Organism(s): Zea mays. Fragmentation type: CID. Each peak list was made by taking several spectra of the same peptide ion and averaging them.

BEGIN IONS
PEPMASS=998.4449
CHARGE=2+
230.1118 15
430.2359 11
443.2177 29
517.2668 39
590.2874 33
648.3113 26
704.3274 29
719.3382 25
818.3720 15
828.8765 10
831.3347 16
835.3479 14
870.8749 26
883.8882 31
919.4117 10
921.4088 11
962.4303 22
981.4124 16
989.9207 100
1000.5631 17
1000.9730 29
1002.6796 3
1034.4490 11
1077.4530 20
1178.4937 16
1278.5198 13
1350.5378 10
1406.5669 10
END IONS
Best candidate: TQVNFNNTDN(+0.98)GAAMSGTPR, 99%
Mods: deamidation on N10; Elemental formula: C80H126N26O32S; Calculated mass: 1994.8752 Da; Share of listed intensity explained: 73%; Backbone bonds with an ion: 11 of 18
Peak assignments:
230.1118  b2
430.2359  y4
443.2177  b4
517.2668  y5
590.2874  b5
648.3113  y6
704.3274  b6
719.3382  y7
818.3720  b7
883.8882  y17(2+)
919.4117  b8
962.4303  y10
989.9207  prec-NH3(2+)
1034.4490  b9
1077.4530  y11
1178.4937  y12
1406.5669  y14